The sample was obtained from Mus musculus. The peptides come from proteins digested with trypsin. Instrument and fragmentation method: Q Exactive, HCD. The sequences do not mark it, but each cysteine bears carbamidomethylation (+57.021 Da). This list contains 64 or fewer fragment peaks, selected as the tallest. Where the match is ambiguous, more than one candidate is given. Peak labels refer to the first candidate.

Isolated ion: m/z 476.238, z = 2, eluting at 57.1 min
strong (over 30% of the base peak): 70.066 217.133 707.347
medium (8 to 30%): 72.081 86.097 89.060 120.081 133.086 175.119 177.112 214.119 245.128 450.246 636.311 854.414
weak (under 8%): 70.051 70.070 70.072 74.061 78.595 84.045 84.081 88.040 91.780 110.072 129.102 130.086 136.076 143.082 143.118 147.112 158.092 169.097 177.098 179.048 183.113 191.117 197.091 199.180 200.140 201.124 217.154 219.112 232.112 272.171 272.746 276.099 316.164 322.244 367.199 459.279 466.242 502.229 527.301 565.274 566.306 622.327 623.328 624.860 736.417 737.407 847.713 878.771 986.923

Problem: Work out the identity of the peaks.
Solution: 175.119 = y1; 450.246 = y3; 565.274 = y4; 636.311 = y5; 707.347 = y6; 854.414 = y7; 245.128 = b2; 316.164 = b3; 502.229 = b5; 158.092 = y1-NH3; 217.133 = a2; 143.082 = int. AA; 191.117 = int. FA-CO; 219.112 = int. FA; 70.066 = imm(P); 84.045 = imm(Q-NH3); 88.040 = imm(D); 120.081 = imm(F)

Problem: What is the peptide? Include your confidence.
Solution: PFAADFQR
Confidence: 0.99
Other candidates: none

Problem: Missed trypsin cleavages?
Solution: Zero.